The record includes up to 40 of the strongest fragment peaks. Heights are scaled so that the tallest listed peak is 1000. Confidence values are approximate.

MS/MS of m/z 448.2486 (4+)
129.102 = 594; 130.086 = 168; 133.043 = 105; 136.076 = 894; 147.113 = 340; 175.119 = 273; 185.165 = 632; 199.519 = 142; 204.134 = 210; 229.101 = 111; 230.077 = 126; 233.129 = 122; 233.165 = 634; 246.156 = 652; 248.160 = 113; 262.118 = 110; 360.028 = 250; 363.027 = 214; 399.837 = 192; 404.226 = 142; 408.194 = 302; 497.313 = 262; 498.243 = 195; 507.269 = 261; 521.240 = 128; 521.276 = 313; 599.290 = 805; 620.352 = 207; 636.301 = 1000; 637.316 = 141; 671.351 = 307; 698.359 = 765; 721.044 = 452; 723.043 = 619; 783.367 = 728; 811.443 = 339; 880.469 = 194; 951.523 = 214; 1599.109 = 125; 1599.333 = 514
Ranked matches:
* VLVGHGGVPYIVTHDAR | strong
Molecular formula: C81H128N24O22; Calculated monoisotopic mass: 1788.9635 Da; Precursor mass error: +1.0 ppm; Bonds covered: 7 of 16; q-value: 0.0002; Observed mass: 1788.965 Da
Annotation:
129.102 = 594 "none"; 130.086 = 168 "none"; 133.043 = 105 "none"; 136.076 = 894 "immonium Y"; 147.113 = 340 "none"; 175.119 = 273 "y1"; 185.165 = 632 "a2"; 199.519 = 142 "none"; 204.134 = 210 "none"; 229.101 = 111 "none"; 230.077 = 126 "none"; 233.129 = 122 "none"; 233.165 = 634 "none"; 246.156 = 652 "y2"; 248.160 = 113 "none"; 262.118 = 110 "none"; 360.028 = 250 "none"; 363.027 = 214 "none"; 399.837 = 192 "none"; 404.226 = 142 "none"; 408.194 = 302 "none"; 497.313 = 262 "none"; 498.243 = 195 "y4"; 507.269 = 261 "none"; 521.240 = 128 "none"; 521.276 = 313 "none"; 599.290 = 805 "y5"; 620.352 = 207 "b7"; 636.301 = 1000 "none"; 637.316 = 141 "none"; 671.351 = 307 "none"; 698.359 = 765 "y6"; 721.044 = 452 "none"; 723.043 = 619 "none"; 783.367 = 728 "none"; 811.443 = 339 "y7"; 880.469 = 194 "none"; 951.523 = 214 "none"; 1599.109 = 125 "none"; 1599.333 = 514 "none"

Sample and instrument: Sample source (organism): Schistosoma mansoni. The sample: material: esophageal fragment; time: adult, 45 days after mouse infection. Proteins were proteolysed with trypsin.